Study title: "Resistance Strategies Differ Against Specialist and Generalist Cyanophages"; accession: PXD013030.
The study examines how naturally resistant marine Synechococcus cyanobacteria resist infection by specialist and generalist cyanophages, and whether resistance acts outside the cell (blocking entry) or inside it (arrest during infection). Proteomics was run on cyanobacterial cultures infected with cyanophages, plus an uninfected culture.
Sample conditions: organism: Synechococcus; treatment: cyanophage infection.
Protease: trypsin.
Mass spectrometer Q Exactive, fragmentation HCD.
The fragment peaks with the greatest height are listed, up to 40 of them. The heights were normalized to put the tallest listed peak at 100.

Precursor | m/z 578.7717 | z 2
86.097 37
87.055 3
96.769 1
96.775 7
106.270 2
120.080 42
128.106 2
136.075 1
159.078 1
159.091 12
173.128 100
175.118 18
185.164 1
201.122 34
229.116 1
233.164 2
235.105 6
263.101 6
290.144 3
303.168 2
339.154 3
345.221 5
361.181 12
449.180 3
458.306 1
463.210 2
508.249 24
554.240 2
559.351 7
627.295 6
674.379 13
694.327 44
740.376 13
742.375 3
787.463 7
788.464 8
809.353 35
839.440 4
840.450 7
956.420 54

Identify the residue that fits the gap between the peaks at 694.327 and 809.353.
A gap of 115.026 fits aspartate (D), residue mass 115.027.

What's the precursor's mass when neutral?
1155.529 Da, which is the difference m/z − 1.00728 multiplied by 2.

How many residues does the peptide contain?
It contains 9 residues.

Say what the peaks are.
86.097 → imm(L/I)
120.080 → imm(F)
159.091 → imm(W)
173.128 → a2
175.118 → y1
201.122 → b2
235.105 → int FD-CO
263.101 → int FD
290.144 → y2
339.154 → y5-NH3++
361.181 → y3
449.180 → int FDW
508.249 → y4
694.327 → y5
809.353 → y6
956.420 → y7

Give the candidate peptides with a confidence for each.
SLFDWFADR, 99%

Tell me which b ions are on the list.
b2.